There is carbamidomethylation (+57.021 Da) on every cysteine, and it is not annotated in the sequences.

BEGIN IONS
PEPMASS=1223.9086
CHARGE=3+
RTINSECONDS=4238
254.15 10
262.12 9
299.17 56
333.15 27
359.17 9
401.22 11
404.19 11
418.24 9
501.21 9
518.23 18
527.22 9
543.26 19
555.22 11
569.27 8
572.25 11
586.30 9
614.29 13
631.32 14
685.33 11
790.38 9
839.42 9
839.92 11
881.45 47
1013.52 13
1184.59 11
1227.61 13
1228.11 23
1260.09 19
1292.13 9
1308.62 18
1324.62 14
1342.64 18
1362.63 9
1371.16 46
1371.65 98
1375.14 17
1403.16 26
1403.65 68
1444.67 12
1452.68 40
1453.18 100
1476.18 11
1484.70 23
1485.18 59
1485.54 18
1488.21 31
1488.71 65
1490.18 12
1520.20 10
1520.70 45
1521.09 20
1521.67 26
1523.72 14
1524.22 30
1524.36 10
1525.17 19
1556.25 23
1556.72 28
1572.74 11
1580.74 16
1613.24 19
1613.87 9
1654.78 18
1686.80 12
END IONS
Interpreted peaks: y7 (881.45); y11 (1308.62); y14^2 +VNR (839.42); y24^2 (1403.16); y25^2 +Y (1484.70); y26^2 +A (1520.20); b3 +INA (299.17); b6 +FNA (631.32); y24-CH4SO^2 (1371.16); y25-CH4SO^2 (1452.68); y25-NH3^2 (1476.18); y26-CH4SO^2 (1488.21); b5-NH3 (543.26); b6-NH3 (614.29); b7-NH3 (685.33); y14^2 M+1 (839.92); y24-CH4SO^2 M+1 (1371.65); y24^2 M+1 (1403.65); y25-CH4SO^2 M+1 (1453.18); y26-CH4SO^2 M+1 (1488.71)
Ranking:
  INAFNAAYGTESCVM[Oxidation]SFIVNRPSNEPGFYLER (prob. 60%)
Precursor neutral mass: 3668.704 Da

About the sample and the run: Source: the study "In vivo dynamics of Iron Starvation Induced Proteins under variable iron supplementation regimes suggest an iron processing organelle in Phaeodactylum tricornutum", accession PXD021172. Sample: Phaeodactylum tricornutum. The sample: material: cells. The digestion used trypsin. Note that the instrument was Q Exactive Plus.